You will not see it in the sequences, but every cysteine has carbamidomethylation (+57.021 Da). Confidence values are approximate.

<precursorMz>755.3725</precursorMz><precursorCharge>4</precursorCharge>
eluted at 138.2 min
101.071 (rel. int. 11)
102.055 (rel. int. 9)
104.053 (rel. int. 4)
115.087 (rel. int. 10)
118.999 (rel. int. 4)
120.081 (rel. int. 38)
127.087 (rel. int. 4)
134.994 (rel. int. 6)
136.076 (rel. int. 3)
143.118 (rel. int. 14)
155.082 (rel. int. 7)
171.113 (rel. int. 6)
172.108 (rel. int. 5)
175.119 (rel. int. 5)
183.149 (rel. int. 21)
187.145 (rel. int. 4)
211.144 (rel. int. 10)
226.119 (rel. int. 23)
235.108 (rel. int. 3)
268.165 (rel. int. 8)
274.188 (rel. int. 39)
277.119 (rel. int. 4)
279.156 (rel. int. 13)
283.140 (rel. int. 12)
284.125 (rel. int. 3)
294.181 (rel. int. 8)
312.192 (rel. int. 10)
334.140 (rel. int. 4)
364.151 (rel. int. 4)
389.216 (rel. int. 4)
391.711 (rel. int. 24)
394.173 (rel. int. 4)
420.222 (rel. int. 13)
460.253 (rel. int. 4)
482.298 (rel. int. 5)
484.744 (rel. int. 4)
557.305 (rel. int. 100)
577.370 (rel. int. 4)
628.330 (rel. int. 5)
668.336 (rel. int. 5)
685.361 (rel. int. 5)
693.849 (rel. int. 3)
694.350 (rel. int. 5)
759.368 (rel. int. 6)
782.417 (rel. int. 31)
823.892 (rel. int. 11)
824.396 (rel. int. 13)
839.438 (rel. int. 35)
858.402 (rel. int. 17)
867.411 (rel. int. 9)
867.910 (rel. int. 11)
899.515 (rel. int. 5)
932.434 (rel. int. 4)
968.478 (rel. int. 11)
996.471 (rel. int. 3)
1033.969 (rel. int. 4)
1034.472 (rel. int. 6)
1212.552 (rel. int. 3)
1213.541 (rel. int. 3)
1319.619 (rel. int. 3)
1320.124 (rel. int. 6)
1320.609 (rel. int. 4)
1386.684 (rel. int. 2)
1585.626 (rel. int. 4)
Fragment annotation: 175.119 is y1 +R, 274.188 is y2 +V, 389.216 is y3 +D, 460.253 is y4 +A, 557.305 is y5 +P, 279.156 is y5 2+, 685.361 is y6 +Q, 782.417 is y7 +P, 391.711 is y7 2+, 839.438 is y8 +G, 420.222 is y8 2+, 968.478 is y9 +E, 484.744 is y9 2+, 996.471 is y17 2+, 1212.552 is y21 2+, 1319.619 is y23 2+ +TI, 171.113 is b2 +GL, 268.165 is b3 +P, 482.298 is b5 +IT, 668.336 is y6-NH3, 577.370 is b6-H2O, 143.118 is a2, 127.087 is internal-GP-CO, 155.082 is internal-GP, 183.149 is internal-LP-CO, 211.144 is internal-LP, 226.119 is internal-PQ, 235.108 is internal-SF, 277.119 is internal-FE, 283.140 is internal-GPQ, 284.125 is internal-EGP, 294.181 is internal-PIT-H2O, 312.192 is internal-PIT, 334.140 is internal-FEG, 364.151 is internal-ESF, 101.071 is Imm-Q, 102.055 is Imm-E, 104.053 is Imm-M, 120.081 is Imm-F, 1320.124 is y23 2+ isotope
Sequence: GLPITITESDIREMMESFEGPQPADVR - very high
PTMs: none | Molecular formula: C129H208N34O45S2 | Monoisotopic mass: 3017.4474 Da | Precursor mass error: +4.5 ppm | Share of listed intensity explained: 78% | Neutral mass: 3017.461 Da

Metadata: Taxonomy: Homo sapiens. Digestion protease: trypsin. Fragmentation type: HCD.